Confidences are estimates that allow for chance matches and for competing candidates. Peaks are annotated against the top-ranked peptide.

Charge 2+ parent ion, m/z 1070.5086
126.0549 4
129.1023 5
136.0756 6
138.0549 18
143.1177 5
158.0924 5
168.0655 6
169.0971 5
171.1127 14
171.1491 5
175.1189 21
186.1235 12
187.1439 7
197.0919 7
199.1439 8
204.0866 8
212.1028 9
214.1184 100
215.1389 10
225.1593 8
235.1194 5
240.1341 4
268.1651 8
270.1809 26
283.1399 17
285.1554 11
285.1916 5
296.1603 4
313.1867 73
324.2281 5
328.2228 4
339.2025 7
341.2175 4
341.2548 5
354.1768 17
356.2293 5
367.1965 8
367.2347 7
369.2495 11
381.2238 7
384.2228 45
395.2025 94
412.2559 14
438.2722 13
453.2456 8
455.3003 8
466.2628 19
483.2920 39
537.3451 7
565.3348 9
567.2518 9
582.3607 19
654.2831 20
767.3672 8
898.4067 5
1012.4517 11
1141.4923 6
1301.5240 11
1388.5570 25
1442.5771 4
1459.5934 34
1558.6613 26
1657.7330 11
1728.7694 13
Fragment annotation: 136.08 is immonium Y, 143.12 is internal VA-CO, 158.09 is y1-NH3, 171.11 is internal VA, 171.15 is internal VV-CO, 175.12 is y1, 186.12 is a2, 197.09 is b2-NH3, 199.14 is internal VV, 214.12 is b2, 270.18 is internal VVA, 285.19 is a3, 296.16 is b3-NH3, 313.19 is b3, 341.22 is internal AVVA, 369.25 is internal VVAV, 384.22 is internal NVVA, 395.20 is y3, 412.26 is b4, 455.30 is a5, 466.26 is b5-NH3, 483.29 is b5, 565.33 is b6-NH3, 567.25 is y5, 582.36 is b6, 654.28 is y6, 767.37 is y7, 898.41 is y8, 1012.45 is y9, 1141.49 is y10, 1301.52 is y11, 1388.56 is y12, 1442.58 is y13-NH3, 1459.59 is y13, 1558.66 is y14, 1657.73 is y15, 1728.77 is y16
First choice: VNVVAVVASC[Carbamidomethyl]ENMISGDGYR
P(correct): 0.99
Other contenders: nothing close
Molecular formula: C89H146N26O31S2
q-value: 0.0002
Protein: Probable cytosol aminopeptidase (pepA, Q73QZ3)
Protein positions: 286-305
Taxon: Treponema denticola

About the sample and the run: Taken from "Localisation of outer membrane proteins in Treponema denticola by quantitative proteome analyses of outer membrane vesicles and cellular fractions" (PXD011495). Source organism: Treponema denticola ATCC 35405. Sample details: strain: ATCC 35405. Digest: trypsin. Source instrument: Q Exactive.